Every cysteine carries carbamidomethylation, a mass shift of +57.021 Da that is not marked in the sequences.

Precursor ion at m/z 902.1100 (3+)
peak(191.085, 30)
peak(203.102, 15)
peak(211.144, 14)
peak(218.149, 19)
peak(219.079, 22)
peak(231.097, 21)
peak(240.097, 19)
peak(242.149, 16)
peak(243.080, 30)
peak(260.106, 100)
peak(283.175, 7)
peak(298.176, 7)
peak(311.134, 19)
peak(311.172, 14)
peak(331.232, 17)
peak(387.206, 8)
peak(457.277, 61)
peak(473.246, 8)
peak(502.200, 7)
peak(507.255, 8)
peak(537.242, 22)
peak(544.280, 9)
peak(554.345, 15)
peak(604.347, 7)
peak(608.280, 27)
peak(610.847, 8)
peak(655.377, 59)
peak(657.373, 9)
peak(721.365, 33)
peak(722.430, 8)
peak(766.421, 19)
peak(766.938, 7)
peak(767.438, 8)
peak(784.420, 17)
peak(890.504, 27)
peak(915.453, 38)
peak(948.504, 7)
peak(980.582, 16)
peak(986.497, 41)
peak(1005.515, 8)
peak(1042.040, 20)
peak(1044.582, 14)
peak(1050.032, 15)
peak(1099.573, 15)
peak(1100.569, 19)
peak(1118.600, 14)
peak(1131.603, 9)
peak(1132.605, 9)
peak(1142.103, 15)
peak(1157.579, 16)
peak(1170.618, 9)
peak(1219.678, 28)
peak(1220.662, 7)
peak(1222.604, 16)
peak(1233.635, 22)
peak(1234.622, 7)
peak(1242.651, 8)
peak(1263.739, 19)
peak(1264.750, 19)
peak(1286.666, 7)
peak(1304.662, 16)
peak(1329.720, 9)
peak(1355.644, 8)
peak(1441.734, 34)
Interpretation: MQMNTNQLTSIHADLCQLCLLAK as its M+1 isotope - 65% or MQMNTN(+0.98)QLTSIHADLCQLCLLAK - 15% or MQMNTNQ(+0.98)LTSIHADLCQLCLLAK - 10%
From protein: COP9 signalosome complex subunit 3 (COPS3, Q9UNS2); Protein positions: 131-153; Protein's organism: Homo sapiens
Marked peaks for the first candidate:
peak(191.085, 30) [?]
peak(203.102, 15) [?]
peak(211.144, 14) [?]
peak(218.149, 19) [y2]
peak(219.079, 22) [?]
peak(231.097, 21) [?]
peak(240.097, 19) [?]
peak(242.149, 16) [?]
peak(243.080, 30) [b2-NH3]
peak(260.106, 100) [b2]
peak(283.175, 7) [?]
peak(298.176, 7) [?]
peak(311.134, 19) [?]
peak(311.172, 14) [?]
peak(331.232, 17) [y3]
peak(387.206, 8) [internal LCL]
peak(457.277, 61) [?]
peak(473.246, 8) [?]
peak(502.200, 7) [?]
peak(507.255, 8) [?]
peak(537.242, 22) [?]
peak(544.280, 9) [?]
peak(554.345, 15) [?]
peak(604.347, 7) [y5]
peak(608.280, 27) [?]
peak(610.847, 8) [?]
peak(655.377, 59) [?]
peak(657.373, 9) [?]
peak(721.365, 33) [y12++]
peak(722.430, 8) [?]
peak(766.421, 19) [?]
peak(766.938, 7) [?]
peak(767.438, 8) [?]
peak(784.420, 17) [?]
peak(890.504, 27) [?]
peak(915.453, 38) [?]
peak(948.504, 7) [?]
peak(980.582, 16) [?]
peak(986.497, 41) [?]
peak(1005.515, 8) [y8]
peak(1042.040, 20) [?]
peak(1044.582, 14) [?]
peak(1050.032, 15) [?]
peak(1099.573, 15) [?]
peak(1100.569, 19) [?]
peak(1118.600, 14) [y9]
peak(1131.603, 9) [?]
peak(1132.605, 9) [?]
peak(1142.103, 15) [?]
peak(1157.579, 16) [?]
peak(1170.618, 9) [?]
peak(1219.678, 28) [?]
peak(1220.662, 7) [?]
peak(1222.604, 16) [y21++]
peak(1233.635, 22) [y10]
peak(1234.622, 7) [?]
peak(1242.651, 8) [?]
peak(1263.739, 19) [?]
peak(1264.750, 19) [?]
peak(1286.666, 7) [y11-H2O]
peak(1304.662, 16) [y11]
peak(1329.720, 9) [?]
peak(1355.644, 8) [?]
peak(1441.734, 34) [y12]
Probably mixed in: GLQVRPAPLSAELQAALAMEPTPGGVK, 3+, precursor 901.16. Ions: 457.277 y5, 655.377 y7, 722.430 b7, 784.420 y8, 915.453 y9, 986.497 y10, 1099.573 y11, 1170.618 y12, 1219.678 b12

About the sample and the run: Source organism: Homo sapiens. The sample: material: cultured cells; fraction: HILIC fraction 11. Enzyme used for proteolysis: trypsin. For these spectra the fragmentation method was HCD.